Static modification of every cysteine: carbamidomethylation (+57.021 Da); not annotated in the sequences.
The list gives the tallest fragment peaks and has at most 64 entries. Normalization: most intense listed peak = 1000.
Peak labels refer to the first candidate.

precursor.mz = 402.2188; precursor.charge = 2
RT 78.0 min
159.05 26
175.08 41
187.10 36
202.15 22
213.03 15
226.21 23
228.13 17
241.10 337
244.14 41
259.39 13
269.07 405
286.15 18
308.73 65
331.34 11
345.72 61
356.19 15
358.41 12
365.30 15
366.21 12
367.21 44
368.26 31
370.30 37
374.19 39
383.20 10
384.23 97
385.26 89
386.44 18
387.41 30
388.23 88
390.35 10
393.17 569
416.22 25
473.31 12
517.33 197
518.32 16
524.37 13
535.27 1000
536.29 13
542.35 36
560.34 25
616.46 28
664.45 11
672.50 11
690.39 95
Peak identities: 226.21 y2-H2O+; 241.10 a2+; 244.14 y2+; 269.07 b2+; 370.30 y4-H2O+; 388.23 y4+ or a3+; 393.17 precursor-H2O++; 416.22 b3+; 517.33 y5-H2O+; 535.27 y5+; 536.29 y5+ isotope; 542.35 b5-H2O+; 560.34 b5+
Best match: [Delta:H(2)C(2)]-LEFGSPK, tentative

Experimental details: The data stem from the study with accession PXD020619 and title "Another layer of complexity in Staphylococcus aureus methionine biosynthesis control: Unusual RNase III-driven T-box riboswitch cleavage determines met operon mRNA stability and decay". Derived from Staphylococcus aureus subsp. aureus str. Newman. The digest was prepared with trypsin. MS/MS fragmentation: CID. Low-resolution MS/MS; allow 0.5 m/z on fragment masses.